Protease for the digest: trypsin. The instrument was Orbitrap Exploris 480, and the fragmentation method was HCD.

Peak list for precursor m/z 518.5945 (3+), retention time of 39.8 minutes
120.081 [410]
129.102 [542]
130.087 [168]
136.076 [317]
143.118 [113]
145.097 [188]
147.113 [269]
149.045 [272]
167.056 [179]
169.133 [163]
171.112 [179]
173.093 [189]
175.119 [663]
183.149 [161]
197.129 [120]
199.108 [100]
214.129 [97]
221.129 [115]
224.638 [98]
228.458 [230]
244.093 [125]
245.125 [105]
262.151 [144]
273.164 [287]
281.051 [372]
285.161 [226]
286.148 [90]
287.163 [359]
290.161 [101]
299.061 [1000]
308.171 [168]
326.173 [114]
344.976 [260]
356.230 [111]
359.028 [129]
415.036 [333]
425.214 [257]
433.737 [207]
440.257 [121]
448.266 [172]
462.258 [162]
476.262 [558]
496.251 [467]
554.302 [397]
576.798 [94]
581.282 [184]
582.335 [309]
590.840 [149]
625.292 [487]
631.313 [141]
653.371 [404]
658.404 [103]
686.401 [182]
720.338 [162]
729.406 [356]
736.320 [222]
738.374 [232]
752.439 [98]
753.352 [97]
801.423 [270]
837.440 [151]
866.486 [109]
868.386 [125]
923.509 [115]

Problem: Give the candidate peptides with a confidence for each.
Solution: {"GRYVPLDQEAYSR": "secure"}

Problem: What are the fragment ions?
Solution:
Imm-Y: 136.076
y1+: 175.119
b2+: 214.129
y2-NH3+: 245.125
y2+: 262.151
b5++: 287.163
int. PLD: 326.173
y3+: 425.214
a4+: 448.266
b4+: 476.262
y4+: 496.251
y5+: 625.292
a6+: 658.404
b6+: 686.401
y6-NH3+: 736.320
y6+: 753.352
b7+: 801.423
y7+: 868.386